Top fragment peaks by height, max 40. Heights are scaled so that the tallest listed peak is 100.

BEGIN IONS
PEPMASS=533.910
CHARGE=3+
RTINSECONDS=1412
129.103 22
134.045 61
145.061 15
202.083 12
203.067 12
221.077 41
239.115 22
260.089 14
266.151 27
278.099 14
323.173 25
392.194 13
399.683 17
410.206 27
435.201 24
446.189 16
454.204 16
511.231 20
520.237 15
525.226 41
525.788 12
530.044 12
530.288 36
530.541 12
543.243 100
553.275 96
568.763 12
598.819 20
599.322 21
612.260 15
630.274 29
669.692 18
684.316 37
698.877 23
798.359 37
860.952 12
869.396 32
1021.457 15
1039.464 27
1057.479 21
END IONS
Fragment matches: y1 +N(deam) (134.045), y2 +S (221.077), y3 +G (278.099), y5 +PA (446.189), y6 +P (543.243), y7 +S (630.274), b2 +TH (239.115), b4 +TN (454.204), b5 +V (553.275), b6 +M (684.316), b7 +N (798.359), b7²⁺ (399.683), b8 +A (869.396), b8²⁺ (435.201), b10 +TS (1057.479), y2-H2O (203.067), y3-H2O (260.089), y7-H2O (612.260), b10-H2O (1039.464), b10-H2O²⁺ (520.237), b11-H2O²⁺ (568.763), internal-GS (145.061), internal-PPA (266.151), internal-PPAG (323.173), internal-PPAGS (410.206)
Putative IDs:
#1 THTNVMNATSPPAGSN(deam) - 99%
Formula: C64H102N20O26S
Calculated monoisotopic mass: 1598.6995 Da
Bonds covered: 12 of 15
Organism: Homo sapiens
Observed mass: 1598.708 Da

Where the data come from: Organism(s): Homo sapiens. Ions fragmented via HCD.